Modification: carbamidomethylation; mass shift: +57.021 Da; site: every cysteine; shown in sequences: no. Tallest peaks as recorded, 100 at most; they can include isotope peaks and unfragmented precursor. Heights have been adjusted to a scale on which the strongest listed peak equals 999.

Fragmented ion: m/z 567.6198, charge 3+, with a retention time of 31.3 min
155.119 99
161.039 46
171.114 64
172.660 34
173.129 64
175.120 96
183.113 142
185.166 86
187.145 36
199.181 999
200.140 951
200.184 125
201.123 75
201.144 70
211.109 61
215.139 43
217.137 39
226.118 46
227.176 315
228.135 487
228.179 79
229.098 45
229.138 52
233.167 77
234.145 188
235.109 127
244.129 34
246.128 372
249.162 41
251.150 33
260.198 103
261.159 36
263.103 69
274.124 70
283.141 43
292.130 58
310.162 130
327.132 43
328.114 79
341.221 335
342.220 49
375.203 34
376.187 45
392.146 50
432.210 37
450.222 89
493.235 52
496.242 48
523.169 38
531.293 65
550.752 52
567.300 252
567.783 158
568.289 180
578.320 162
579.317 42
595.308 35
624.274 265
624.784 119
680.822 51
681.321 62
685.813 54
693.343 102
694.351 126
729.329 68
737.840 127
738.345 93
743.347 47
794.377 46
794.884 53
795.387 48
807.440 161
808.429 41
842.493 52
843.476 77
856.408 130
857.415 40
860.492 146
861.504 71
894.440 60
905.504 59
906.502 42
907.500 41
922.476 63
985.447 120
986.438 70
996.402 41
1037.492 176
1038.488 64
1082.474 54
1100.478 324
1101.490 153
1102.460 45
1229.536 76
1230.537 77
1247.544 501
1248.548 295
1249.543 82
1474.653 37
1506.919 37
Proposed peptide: IINIFDEYDKSESK - very high
Monoisotopic mass: 1699.8305 Da | Precursor error: +4.2 ppm | Share of listed intensity explained: 63% | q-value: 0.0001 | Stretches of unproven order: S11-E12, S13-K14
Labelled peaks:
ion	m/z
y2	234.15
y4	450.22
y5	578.32
y6	693.34
y7	856.41
y8	985.45
y8++	493.24
y9	1100.48
y9++	550.75
y10	1247.54
y10++	624.27
y11++	680.82
y12	1474.65
y12++	737.84
y13++	794.38
b2	227.18
b3	341.22
y4-H2O	432.21
y9-H2O	1082.47
y10-H2O	1229.54
y10-NH3	1230.54
y12-NH3++	729.33
a2	199.18
int(IN-CO)	200.14
int(IN)	228.14
int(IF-CO)	233.17
int(FD-CO)	235.11
int(DK)	244.13
int(IF)	261.16
int(FD)	263.10
int(NIF)	375.20
int(IFD)	376.19
int(FDE)	392.15
int(DEYD)	523.17
a2 isotope	200.18
int(IN-CO) isotope	201.14
b2 isotope	228.18
int(IN) isotope	229.14
y11++ isotope	681.32
y12++ isotope	738.35
y13++ isotope	794.88
y13++ 2nd isotope	795.39
y7 isotope	857.42
y9 isotope	1101.49
y10 isotope	1248.55
y10 2nd isotope	1249.54

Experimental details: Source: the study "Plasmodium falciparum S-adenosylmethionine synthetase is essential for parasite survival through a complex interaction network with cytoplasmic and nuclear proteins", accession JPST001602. Sample details: organism: Plasmodium falciparum; strain: NF54; extract: streptavidin pull-down of biotinylated proteins; method: nanoLC-MS/MS Orbitrap Exploris 480 DDA positive mode. Enzyme used for proteolysis: trypsin. The method of fragmentation was HCD.